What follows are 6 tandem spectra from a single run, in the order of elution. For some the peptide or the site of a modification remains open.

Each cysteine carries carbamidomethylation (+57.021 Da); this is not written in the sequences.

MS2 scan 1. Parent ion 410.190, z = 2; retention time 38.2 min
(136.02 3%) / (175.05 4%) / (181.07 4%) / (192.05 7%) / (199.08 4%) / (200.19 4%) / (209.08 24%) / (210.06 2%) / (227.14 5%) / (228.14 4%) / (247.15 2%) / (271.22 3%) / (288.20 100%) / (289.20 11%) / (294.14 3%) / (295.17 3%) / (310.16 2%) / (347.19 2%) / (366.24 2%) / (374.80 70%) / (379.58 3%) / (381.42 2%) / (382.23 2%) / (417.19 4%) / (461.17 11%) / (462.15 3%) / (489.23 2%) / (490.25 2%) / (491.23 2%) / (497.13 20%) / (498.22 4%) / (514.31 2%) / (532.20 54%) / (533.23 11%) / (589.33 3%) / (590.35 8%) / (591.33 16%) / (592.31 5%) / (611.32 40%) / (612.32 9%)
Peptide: unknown

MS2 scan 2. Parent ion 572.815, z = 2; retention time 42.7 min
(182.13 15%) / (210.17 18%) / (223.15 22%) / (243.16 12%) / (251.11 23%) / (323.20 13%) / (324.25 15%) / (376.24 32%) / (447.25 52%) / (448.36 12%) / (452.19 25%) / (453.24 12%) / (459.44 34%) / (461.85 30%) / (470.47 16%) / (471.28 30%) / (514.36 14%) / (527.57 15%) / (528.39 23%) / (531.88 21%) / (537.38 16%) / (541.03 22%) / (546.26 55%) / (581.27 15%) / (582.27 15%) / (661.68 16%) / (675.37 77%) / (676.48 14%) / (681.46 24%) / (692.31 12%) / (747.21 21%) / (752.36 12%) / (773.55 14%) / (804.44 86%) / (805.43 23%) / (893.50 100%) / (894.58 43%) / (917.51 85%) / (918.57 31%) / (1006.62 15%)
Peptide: QVIEEVAGTAK 99%
Bond coverage: 6 of 10
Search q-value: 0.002
Protein's organism: Mesomycoplasma hyopneumoniae
Residues whose order the peaks leave open: Q1-V2, G8-K11
Assigned peaks:
m/z 804.44: y8
m/z 917.51: y9
m/z 675.37: y7
m/z 546.26: y6
m/z 447.25: y5
m/z 459.44: y9^2+
m/z 376.24: y4
m/z 918.57: y9 iso1
m/z 452.19: b4-H2O
m/z 805.43: y8 iso1
m/z 528.39: y6-H2O
m/z 210.17: b2-H2O
m/z 581.27: b5-H2O
m/z 324.25: b3-NH3
m/z 676.48: y7 iso1
m/z 323.20: b3-H2O
m/z 448.36: y5 iso1
m/z 752.36: b7-NH3

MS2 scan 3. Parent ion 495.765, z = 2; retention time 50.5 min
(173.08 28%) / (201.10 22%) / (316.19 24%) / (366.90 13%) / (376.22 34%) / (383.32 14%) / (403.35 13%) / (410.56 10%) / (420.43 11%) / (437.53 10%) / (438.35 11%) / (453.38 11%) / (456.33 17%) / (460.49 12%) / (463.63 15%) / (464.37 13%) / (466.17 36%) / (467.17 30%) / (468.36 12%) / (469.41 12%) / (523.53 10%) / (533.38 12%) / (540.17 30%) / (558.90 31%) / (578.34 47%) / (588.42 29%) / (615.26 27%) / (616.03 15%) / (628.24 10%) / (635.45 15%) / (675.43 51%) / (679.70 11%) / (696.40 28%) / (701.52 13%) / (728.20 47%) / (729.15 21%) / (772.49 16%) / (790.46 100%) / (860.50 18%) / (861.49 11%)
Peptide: SLDSVINSR 80%; something else 20%
Assigned peaks:
m/z 790.46: y7
m/z 675.43: y6
m/z 376.22: y3
m/z 588.42: y5
m/z 173.08: a2
m/z 615.26: b6
m/z 316.19: b3
m/z 201.10: b2
m/z 403.35: b4

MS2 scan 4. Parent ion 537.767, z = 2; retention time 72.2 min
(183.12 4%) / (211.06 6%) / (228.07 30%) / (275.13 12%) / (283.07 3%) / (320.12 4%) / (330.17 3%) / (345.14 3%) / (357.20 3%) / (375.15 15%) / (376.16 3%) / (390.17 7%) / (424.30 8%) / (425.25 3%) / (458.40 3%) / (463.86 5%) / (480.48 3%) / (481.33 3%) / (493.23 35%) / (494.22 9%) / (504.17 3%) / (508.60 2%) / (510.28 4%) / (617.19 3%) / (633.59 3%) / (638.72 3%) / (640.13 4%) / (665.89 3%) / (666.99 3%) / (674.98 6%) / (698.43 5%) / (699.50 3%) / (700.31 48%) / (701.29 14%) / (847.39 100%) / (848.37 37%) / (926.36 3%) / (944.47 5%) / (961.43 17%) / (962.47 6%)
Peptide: INFYFDGAK 90%
Bond coverage: 5 of 8
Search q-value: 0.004
Protein's organism: Mesomycoplasma hyopneumoniae
Residues whose order the peaks leave open: Y4-F5, G7-K9
Assigned peaks:
m/z 847.39: y7
m/z 700.31: y6
m/z 848.37: y7 iso1
m/z 228.07: b2
m/z 961.43: y8
m/z 375.15: b3
m/z 701.29: y6 iso1
m/z 275.13: y3
m/z 424.30: y7^2+
m/z 390.17: y4
m/z 211.06: b2-NH3
m/z 962.47: y8 iso1
m/z 944.47: y8-NH3
m/z 510.28: a4
m/z 357.20: b3-H2O
m/z 376.16: b3 iso1

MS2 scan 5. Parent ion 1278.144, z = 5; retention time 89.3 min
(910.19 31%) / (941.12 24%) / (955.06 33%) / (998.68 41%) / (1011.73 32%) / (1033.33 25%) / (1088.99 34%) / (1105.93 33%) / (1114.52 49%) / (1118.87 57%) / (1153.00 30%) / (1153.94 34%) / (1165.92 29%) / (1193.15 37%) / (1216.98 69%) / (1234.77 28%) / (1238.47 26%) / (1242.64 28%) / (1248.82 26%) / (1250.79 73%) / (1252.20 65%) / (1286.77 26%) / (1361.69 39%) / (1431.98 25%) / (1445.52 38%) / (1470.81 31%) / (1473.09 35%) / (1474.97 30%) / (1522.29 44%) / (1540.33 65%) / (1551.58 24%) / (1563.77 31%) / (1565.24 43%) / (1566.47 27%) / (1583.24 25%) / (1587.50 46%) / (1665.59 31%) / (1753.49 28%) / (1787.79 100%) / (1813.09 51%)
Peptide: no peptide assigned

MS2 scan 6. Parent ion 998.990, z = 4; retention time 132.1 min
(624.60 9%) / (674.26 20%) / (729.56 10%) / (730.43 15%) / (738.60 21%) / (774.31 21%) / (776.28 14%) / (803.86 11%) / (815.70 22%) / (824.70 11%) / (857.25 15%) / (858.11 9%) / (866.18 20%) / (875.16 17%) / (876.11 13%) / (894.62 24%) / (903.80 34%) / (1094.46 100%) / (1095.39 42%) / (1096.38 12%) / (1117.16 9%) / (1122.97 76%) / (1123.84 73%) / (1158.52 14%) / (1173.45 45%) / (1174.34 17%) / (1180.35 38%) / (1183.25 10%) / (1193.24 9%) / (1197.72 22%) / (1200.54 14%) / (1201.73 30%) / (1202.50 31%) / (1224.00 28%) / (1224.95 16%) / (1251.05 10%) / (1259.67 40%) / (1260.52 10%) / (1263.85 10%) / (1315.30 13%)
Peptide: unassigned

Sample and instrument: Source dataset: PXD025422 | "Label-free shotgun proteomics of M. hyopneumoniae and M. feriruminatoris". The study's record names Mesomycoplasma hyopneumoniae 232 and Mycoplasma feriruminatoris. Whole-proteome label-free shotgun comparison of a slow-growing mycoplasma (M. hyopneumoniae) and a fast-growing one (M. feriruminatoris) to study proteome features linked to growth rate. Cells of each species were grown in their own medium, lysed with urea or SDS buffer, with two biological replicates per condition and species. Sample conditions: strain: 232; material: cells; medium: Hayflick medium without glucose with 0.5% sodium pyruvate; time: 48 h growth. Digestion of the proteins employed trypsin. Instrument: LTQ Orbitrap Velos, CID. Expect fragment mass errors of up to 0.5 m/z.